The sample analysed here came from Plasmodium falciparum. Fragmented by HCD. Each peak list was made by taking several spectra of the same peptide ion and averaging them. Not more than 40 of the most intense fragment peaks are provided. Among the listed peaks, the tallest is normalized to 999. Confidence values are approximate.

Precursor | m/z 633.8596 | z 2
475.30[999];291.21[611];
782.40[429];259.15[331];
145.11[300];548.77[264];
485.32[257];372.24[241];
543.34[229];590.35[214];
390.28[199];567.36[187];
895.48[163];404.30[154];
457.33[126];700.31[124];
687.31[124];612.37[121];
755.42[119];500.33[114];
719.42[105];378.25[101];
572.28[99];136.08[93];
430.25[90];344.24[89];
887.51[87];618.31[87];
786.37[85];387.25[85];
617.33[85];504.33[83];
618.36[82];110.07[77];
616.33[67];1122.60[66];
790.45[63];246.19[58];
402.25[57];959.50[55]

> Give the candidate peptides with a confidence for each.
(itraq4)-NIIFC(cam)PSK(itraq4)
Confidence: 99%

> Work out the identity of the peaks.
intact tag 145.11; b1+ 259.15; y1+ 291.21; a2+ 344.24; b2+ 372.24; y2+ 378.25; a3+ 457.33; y3+ 475.30; b3+ 485.32; y4-H2O+ 617.33; y4-NH3+ 618.31; y5+ 782.40; y6+ 895.48

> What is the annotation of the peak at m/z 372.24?
For m/z 372.24, the assignment is b2+: the first 2 residues (NI), charge 1+.

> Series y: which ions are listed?
y1, y2, y3, y5 and y6.

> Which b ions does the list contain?
b1, b2 and b3.